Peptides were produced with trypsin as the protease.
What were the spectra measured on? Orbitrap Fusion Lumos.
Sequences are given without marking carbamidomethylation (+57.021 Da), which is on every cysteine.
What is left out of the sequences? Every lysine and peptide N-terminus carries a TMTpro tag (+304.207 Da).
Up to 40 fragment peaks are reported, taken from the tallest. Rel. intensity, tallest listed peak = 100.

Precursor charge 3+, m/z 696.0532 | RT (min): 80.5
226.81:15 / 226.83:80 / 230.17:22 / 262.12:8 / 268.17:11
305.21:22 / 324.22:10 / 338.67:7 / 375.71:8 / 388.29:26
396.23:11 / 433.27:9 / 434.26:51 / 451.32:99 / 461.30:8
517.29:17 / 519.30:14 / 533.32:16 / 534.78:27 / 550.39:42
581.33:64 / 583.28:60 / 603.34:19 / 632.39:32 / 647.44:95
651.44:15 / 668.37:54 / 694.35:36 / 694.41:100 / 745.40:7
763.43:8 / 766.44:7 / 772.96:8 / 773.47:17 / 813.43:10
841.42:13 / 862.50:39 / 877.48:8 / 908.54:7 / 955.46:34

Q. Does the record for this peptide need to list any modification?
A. No, nothing to report.

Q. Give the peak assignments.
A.
  451.32 y1 +K
  550.39 y2 +V
  647.44 y3 +P
  324.22 y3^2
  433.27 b2 +GA
  694.35 b4 +TC
  841.42 b5 +F
  955.46 b6 +N
  813.43 a5
  305.21 whole tag

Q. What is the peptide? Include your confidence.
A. GATCFNLEELPVK
How sure: 0.99